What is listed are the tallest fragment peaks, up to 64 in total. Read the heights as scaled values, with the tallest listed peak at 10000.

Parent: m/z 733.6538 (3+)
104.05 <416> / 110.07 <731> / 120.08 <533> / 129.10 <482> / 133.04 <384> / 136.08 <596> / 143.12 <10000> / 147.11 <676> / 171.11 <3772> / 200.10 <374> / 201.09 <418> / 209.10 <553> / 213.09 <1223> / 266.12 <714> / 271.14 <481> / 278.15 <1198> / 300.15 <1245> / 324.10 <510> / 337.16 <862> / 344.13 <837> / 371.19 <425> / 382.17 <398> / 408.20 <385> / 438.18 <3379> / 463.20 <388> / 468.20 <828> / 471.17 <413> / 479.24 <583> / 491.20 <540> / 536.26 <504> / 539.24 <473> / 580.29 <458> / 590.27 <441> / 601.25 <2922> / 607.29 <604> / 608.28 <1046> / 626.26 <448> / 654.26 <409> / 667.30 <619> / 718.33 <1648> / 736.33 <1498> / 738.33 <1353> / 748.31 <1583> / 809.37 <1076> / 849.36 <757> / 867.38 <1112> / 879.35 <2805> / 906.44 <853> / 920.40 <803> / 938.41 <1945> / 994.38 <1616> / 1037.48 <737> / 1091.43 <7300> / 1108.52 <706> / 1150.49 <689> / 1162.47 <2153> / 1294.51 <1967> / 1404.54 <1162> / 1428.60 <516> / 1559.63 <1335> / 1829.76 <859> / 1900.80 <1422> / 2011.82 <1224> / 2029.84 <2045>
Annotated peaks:
147.11,y_1 +K
278.15,y_2 +M
438.18,y_3 +C[+57.0215]
601.25,y_4 +Y
748.31,y_5 +F
879.35,y_6 +M
994.38,y_7 +D
1091.43,y_8 +P
1162.47,y_9 +A
171.11,b_2 +AV
300.15,b_3 +E
371.19,b_4 +A
906.44,b_9
1037.48,b_10 +M
1108.52,b_11 +A
129.10,y_1-H2O
1404.54,y_11-NH3
2011.82,y_17-NH3
143.12,a_2
200.10,AQ internal
201.09,EA internal
209.10,AH internal
213.09,PD internal
266.12,HQ internal
271.14,AAQ internal
324.10,YC[+57.0215] internal
337.16,QAH internal
344.13,PDM internal
408.20,AQAH internal
468.20,AHQM internal
471.17,FYC[+57.0215] internal
491.20,PDMF internal
654.26,PDMFY internal
104.05,imm(M)
110.07,imm(H)
120.08,imm(F)
133.04,imm(C(cam))
136.08,imm(Y)
Peptide matches:
#1 AVEAAQAHQMAPDMFYC[+57.0215]MK (prob. 0.99)
Modified residues: carbamidomethylation on C17 | Monoisotopic mass: 2197.9417 Da | Backbone bonds with an ion: 13 of 18 | Measured neutral mass: 2197.940 Da

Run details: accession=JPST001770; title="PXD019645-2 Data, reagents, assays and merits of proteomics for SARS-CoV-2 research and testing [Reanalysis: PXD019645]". Digestion: trypsin. Instrument of acquisition: Orbitrap Fusion Lumos.